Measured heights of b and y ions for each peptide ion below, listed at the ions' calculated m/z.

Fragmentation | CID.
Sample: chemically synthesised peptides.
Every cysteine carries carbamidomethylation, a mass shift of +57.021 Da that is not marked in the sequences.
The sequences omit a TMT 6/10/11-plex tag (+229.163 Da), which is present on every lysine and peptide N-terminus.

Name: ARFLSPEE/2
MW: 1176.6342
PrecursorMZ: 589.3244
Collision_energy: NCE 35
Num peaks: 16
277.103 2 y(2)
301.207 3 b(1)
359.234 6 b(4)^2+
374.156 28 y(3)
402.750 17 b(5)^2+
451.276 7 b(6)^2+
457.308 6 b(2)
461.188 9 y(4)
515.798 100 b(7)^2+
574.272 27 y(5)
604.377 3 b(3)
717.461 10 b(4)
721.340 2 y(6)
804.493 25 b(5)
877.441 2 y(7)
1030.588 6 b(7)

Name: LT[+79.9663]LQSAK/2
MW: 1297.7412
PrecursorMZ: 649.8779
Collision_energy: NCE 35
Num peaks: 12
343.254 13 b(1)
376.276 14 y(1)
447.313 13 y(2)
524.268 14 b(2)
534.345 29 y(3)
637.352 6 b(3)
662.403 28 y(4)
765.411 15 b(4)
775.488 100 y(5)
852.443 1 b(5)
923.480 2 b(6)
956.502 2 y(6)

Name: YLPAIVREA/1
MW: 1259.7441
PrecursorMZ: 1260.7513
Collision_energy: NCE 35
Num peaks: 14
375.199 1 y(3)
393.234 33 b(1)
474.267 4 y(4)
506.318 91 b(2)
587.351 5 y(5)
603.370 8 b(3)
658.388 2 y(6)
674.407 71 b(4)
755.441 36 y(7)
787.492 100 b(5)
868.525 18 y(8)
886.560 70 b(6)
1042.661 67 b(7)
1171.704 80 b(8)

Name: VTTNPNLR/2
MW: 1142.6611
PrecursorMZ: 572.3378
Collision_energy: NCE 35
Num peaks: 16
175.119 26 y(1)
288.203 8 y(2)
329.239 42 b(1)
357.698 2 y(6)^2+
402.246 6 y(3)
408.222 2 y(7)^2+
430.286 17 b(2)
499.299 44 y(4)
531.334 23 b(3)
613.342 13 y(5)
645.377 100 b(4)
714.389 29 y(6)
742.430 2 b(5)
815.437 91 y(7)
856.473 40 b(6)
969.557 34 b(7)